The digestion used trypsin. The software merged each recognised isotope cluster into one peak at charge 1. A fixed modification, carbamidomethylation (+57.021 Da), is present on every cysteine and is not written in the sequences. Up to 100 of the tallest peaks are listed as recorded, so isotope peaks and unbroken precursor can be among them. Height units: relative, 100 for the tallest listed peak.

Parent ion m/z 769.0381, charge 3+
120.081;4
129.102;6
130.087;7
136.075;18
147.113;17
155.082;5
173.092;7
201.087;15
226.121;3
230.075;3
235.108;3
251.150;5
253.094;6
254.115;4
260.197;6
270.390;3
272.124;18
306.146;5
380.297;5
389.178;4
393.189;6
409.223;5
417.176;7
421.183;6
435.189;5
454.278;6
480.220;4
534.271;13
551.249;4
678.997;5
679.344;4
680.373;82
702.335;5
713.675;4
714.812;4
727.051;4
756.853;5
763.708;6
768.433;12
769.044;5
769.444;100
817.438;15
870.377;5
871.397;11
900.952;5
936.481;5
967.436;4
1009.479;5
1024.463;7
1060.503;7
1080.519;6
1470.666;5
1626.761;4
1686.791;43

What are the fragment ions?
147.113 y1+ +K | 260.197 y2+ +I | 454.278 y4+ +GH | 680.373 y6+ +PE | 817.438 y7+ +H | 409.223 y7++ | 1060.503 y9+ +NE | 1686.791 y14+ | 201.087 b2+ +EA | 272.124 b3+ +A | 435.189 b4+ +Y | 871.397 b8+ | 129.102 y1-H2O+ | 130.087 y1-NH3+ | 254.115 b3-H2O+ | 417.176 b4-H2O+ | 967.436 b9-H2O+ | 1080.519 b10-H2O+ | 1470.666 b13-H2O+ | 173.092 a2+ | 769.044 p+++ | 230.075 internal DN | 235.108 internal AY | 251.150 internal LH | 253.094 internal HD | 306.146 internal AAY | 421.183 internal HPEG | 480.220 internal LHDN | 534.271 internal PEGHI | 120.081 F immonium | 136.075 Y immonium

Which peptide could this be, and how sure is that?
- EAAYALHDNLFNEHPEGHIK (0.99)

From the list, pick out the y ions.
y1, y2, y4, y6, y7, y9 and y14.